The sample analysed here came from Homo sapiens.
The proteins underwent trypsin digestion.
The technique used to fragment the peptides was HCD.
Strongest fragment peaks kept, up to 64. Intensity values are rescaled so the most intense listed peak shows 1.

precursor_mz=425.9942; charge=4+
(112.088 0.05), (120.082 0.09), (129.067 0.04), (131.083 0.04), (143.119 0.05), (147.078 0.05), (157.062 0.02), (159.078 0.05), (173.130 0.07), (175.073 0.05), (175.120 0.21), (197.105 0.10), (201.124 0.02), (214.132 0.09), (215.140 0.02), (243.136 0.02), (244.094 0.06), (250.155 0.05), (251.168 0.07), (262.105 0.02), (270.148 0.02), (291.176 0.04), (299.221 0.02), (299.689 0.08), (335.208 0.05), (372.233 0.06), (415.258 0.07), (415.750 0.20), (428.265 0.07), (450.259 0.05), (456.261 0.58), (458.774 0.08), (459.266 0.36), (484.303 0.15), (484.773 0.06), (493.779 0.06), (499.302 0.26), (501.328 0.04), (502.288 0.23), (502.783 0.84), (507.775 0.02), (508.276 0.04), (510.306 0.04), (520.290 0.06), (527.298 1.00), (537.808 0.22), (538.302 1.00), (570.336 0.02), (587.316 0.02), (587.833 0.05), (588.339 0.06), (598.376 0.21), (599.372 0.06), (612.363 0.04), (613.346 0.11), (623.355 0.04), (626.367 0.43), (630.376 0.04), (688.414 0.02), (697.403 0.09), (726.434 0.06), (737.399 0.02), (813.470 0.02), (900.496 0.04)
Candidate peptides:
1. GRIEAVASSSLQ(+0.98)GLRR (99%)
Modified residues: deamidation on Q12; Monoisotopic mass: 1699.9329 Da; Intensity explained: 82%; Organism: Homo sapiens; Measured neutral mass: 1699.948 Da
Fragment matches: 112.088 [immonium R-NH3], 131.083 [int(AS-CO)], 147.078 [int(SS-CO)], 157.062 [int(SS-H2O)], 159.078 [int(AS)], 173.130 [int(SL-CO)], 175.073 [int(SS)], 175.120 [y_1], 197.105 [b_2-NH3], 201.124 [int(SL)], 214.132 [b_2], 215.140 [int(IE-CO)], 243.136 [int(IE)], 244.094 [int(SSS-H2O)], 251.168 [y_4 2+], 262.105 [int(SSS)], 299.221 [a_3], 372.233 [y_6 2+], 415.750 [y_7 2+], 428.265 [a_4], 450.259 [y_8-H2O 2+], 456.261 [b_4], 459.266 [y_8 2+], 484.303 [y_4-NH3], 493.779 [y_9-H2O 2+], 499.302 [a_5], 501.328 [y_4], 502.783 [y_9 2+], 527.298 [b_5], 538.302 [y_10 2+], 587.833 [y_11 2+], 588.339 [y_11 2+ M+1], 598.376 [a_6], 613.346 [y_5-NH3], 623.355 [y_12 2+], 626.367 [b_6], 630.376 [y_5], 697.403 [b_7], 726.434 [y_6-NH3], 813.470 [y_7-NH3], 900.496 [y_8-NH3]